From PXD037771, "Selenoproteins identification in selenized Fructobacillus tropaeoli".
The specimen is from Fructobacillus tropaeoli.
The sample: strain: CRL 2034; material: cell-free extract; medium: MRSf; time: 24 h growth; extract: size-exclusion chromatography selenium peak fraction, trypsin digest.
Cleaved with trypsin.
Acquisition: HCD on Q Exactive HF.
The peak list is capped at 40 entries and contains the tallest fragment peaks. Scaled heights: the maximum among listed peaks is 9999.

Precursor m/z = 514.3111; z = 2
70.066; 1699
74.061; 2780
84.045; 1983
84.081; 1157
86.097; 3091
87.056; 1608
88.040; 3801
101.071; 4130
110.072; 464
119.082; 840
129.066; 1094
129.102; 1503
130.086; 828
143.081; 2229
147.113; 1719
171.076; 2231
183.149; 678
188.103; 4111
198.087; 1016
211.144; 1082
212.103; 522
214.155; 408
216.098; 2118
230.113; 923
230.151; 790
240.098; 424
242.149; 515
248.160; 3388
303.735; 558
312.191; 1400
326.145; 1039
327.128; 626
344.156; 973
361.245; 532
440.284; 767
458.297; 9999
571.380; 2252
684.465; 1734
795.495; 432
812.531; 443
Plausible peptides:
1) NTQLLPLTK (confidence 0.99)
Mods: none | Formula: C46H82N12O14 | Mass error: +0.3 ppm | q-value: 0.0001 | Source protein: ATP synthase gamma chain (atpG, A0ABM9MW43) | Position in protein: 190-198 | Protein's organism: Fructobacillus tropaeoli | Residues the ladder does not order: N1-T2
Fragment matches:
70.066	imm P
74.061	imm T
84.045	imm Q-NH3
84.081	imm K-NH3
86.097	imm L/I
87.056	a1
101.071	imm Q
129.102	y1-H2O
130.086	y1-NH3
147.113	y1
183.149	int(LP-CO)
188.103	a2
198.087	b2-H2O
211.144	int(LP)
212.103	int(TQ-H2O)
214.155	int(QL-CO)
216.098	b2
230.113	int(TQ)
230.151	y2-H2O
242.149	int(QL)
248.160	y2
312.191	int(PLT)
326.145	b3-H2O
327.128	b3-NH3
344.156	b3
361.245	y3
440.284	y4-H2O
458.297	y4
571.380	y5
684.465	y6
795.495	y7-NH3
812.531	y7